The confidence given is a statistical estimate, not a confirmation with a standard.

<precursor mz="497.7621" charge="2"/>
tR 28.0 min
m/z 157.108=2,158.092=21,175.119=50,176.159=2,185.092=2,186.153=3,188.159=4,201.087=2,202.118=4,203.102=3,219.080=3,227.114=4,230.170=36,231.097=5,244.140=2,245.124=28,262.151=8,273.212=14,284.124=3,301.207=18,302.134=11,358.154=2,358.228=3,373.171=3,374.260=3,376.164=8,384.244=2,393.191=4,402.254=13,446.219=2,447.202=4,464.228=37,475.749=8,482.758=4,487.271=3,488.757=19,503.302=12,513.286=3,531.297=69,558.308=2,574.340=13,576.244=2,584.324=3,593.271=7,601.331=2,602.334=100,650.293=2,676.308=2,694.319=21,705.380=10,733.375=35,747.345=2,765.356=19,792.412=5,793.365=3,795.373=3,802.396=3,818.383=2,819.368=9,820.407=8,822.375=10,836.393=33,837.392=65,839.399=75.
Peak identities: 175.119 [y1], 262.151 [y2], 393.191 [y3], 464.228 [y4], 593.271 [y5], 694.319 [y6], 301.207 [b1], 402.254 [b2], 531.297 [b3], 602.334 [b4], 733.375 [b5], 820.407 [b6], 157.108 [y1-H2O], 158.092 [y1-NH3], 244.140 [y2-H2O], 245.124 [y2-NH3], 376.164 [y3-NH3], 446.219 [y4-H2O], 447.202 [y4-NH3], 576.244 [y5-NH3], 676.308 [y6-H2O], 384.244 [b2-H2O], 513.286 [b3-H2O], 584.324 [b4-H2O], 802.396 [b6-H2O], 273.212 [a1], 374.260 [a2], 503.302 [a3], 574.340 [a4], 705.380 [a5], 792.412 [a6], 488.757 [precursor-H2O++], 201.087 [internal-EA], 203.102 [internal-TE-CO], 219.080 [internal-MS], 231.097 [internal-TE], 284.124 [internal-TEA-H2O], 302.134 [internal-TEA], 230.170 [cleaved tag]
Hits:
  [+229.1629]-ATEAMSR, secure, 99%
Modified residues: a TMT 6/10/11-plex tag on the N-terminus; Precursor error: -2.0 ppm; Intensity explained: 69%; Bond coverage: 6 of 6; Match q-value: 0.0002; Species: Drosophila melanogaster; Observed mass: 993.510 Da

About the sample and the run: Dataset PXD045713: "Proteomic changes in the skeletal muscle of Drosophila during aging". Species sampled: Drosophila melanogaster. Experimental condition: run type: fraction series; strain: w1118; material: thorax (skeletal muscle), male; mixed conditions: age 1 week and 8 weeks; fraction: 5. Protease used: trypsin. Instrument = Orbitrap Fusion; fragmentation = HCD.